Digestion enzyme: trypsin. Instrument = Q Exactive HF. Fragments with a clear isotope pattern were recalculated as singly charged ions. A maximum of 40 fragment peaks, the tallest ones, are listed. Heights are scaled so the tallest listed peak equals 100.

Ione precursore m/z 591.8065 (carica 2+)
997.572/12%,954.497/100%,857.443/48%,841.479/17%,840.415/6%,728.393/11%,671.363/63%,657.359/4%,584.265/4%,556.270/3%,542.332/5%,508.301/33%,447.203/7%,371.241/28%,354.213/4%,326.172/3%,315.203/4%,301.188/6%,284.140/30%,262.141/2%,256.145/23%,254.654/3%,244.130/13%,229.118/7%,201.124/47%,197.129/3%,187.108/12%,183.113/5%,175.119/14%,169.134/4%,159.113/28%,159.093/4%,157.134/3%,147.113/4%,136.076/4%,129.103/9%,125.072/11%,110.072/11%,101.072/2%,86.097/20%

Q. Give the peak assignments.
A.
175.119: y1 +R
371.241: y3 +PV
508.301: y4 +H
254.654: y4++
671.363: y5 +Y
857.443: y6 +W
954.497: y7 +P
229.118: b2 +DL
326.172: b3 +P
354.213: y3-NH3
840.415: y6-NH3
201.124: a2
169.134: int. PV-CO
197.129: int. PV
256.145: int. PW-CO
284.140: int. PW
447.203: int. PWY
584.265: int. PWYH
86.097: L/I immonium
110.072: H immonium
136.076: Y immonium
159.093: W immonium

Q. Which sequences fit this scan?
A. DLPWYHPVR
Assignment confidence: 99%

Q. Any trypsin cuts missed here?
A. No, none.